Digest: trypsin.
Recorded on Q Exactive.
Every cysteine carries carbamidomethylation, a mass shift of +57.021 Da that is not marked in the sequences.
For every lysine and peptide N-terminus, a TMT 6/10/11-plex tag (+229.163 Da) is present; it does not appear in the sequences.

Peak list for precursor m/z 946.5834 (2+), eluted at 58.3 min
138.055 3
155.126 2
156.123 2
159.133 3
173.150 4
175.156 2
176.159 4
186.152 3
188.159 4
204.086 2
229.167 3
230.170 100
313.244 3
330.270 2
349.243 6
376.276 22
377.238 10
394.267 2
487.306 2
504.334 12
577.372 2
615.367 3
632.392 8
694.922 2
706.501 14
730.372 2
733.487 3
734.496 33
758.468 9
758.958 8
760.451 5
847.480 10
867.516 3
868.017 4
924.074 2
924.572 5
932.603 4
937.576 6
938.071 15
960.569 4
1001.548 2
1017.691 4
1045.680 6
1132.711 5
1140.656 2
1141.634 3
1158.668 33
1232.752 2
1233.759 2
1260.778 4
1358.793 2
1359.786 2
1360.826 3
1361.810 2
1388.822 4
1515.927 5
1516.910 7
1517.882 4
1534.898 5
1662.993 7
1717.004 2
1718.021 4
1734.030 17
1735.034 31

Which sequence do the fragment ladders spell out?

The precursor at m/z 946.5834 with charge 2+ has a neutral mass of 1891.152 Da.

y series | from C-terminus | start H2O + H+ (19.018):
y1 376.276: +357.258 = K(+229.16)
y2 504.334: +128.058 = Q
y3 632.392: +128.058 = Q
y4 760.451: +128.059 = Q
y5 847.480: +87.029 = S
y6 960.569: +113.089 = L/I
y8 1158.668: +198.099 = a gap that could be P + T
y9 1515.927: +357.259 = K(+229.16)
Delta mass, final y ion to intact peptide (MH+): 376.23 = F with the terminal +229.16

Series: b; read from: N-terminus; start: a proton (1.007):
b1 377.238: +376.231 = F with the terminal +229.16
b2 734.496: +357.258 = K(+229.16)
b4 932.603: +198.107 = a gap that could be P + T
b5 1045.680: +113.077 = L/I
b6 1132.711: +87.031 = S
b7 1260.778: +128.067 = Q
b8 1388.822: +128.044 = Q
Gap between the last b ion and the whole peptide (MH+, less water): 485.33 = a gap that could be K(+229.16) + Q

Reading, N- to C-terminus: FK<gap 198.107>LSQQQK (unresolved stretches are given as masses). Any L could be I.

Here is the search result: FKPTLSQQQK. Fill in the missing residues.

198.107 Da is PT, whose residues add up to 198.100.
The peptide's calculated mass is 1891.150 Da.

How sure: firm
Annotated peaks:
- 230.170: whole tag
- 734.496: b2
- 1158.668: y8
- 376.276: y1
- 938.071: precursor-NH3++
- 706.501: a2
- 504.334: y2
- 847.480: y5
- 377.238: b1
- 758.468: y9++
- 632.392: y3
- 1045.680: b5
- 349.243: a1
- 937.576: precursor-H2O++
- 1132.711: b6
- 760.451: y4
- 1515.927: y9
- 1388.822: b8
- 1260.778: b7
- 932.603: b4
- 960.569: y6
- 1017.691: a5
- 1360.826: a8
- 1141.634: y8-NH3
- 615.367: y3-NH3
- 1140.656: y8-H2O
- 487.306: y2-NH3
- 694.922: b8++